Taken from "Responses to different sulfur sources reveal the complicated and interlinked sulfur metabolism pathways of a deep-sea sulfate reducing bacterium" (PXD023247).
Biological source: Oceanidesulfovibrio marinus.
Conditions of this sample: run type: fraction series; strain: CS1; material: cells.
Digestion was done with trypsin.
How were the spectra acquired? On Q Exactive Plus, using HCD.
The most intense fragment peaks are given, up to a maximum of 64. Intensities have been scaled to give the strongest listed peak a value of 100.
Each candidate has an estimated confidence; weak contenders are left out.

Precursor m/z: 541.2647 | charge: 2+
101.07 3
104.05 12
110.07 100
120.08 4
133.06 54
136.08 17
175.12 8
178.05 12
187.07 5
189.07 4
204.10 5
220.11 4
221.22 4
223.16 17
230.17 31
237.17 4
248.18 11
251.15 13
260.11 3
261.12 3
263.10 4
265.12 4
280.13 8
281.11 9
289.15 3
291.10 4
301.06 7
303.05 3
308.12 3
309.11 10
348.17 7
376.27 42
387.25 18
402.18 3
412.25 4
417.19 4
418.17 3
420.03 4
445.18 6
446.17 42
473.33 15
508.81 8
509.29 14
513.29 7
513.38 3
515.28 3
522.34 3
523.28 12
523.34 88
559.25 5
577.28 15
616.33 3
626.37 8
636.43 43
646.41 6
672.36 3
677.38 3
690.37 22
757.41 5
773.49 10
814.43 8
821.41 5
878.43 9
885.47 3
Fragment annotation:
y1: 133.06
y2: 204.10
y3: 261.12
b3: 577.28
b4: 690.37
b5: 821.41
b6: 878.43
y2-NH3: 187.07
b3-CH4SO: 513.29
b4-CH4SO: 626.37
b4-H2O: 672.36
b5-CH4SO: 757.41
b6-CH4SO: 814.43
b7-CH4SO: 885.47
Imm-M: 104.05
whole tag: 230.17
Candidate: [TMT6plex]-M[Oxidation]AEIMGAN
Reliability: 0.99
Mods: a TMT 6/10/11-plex tag on the N-terminus and oxidation on M1
Monoisotopic mass: 1080.5147 Da
Bonds covered: 5 of 7
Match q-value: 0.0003
Species: Oceanidesulfovibrio marinus
Termini: one end was not made by the enzyme
Stretches of unproven order: M1-E3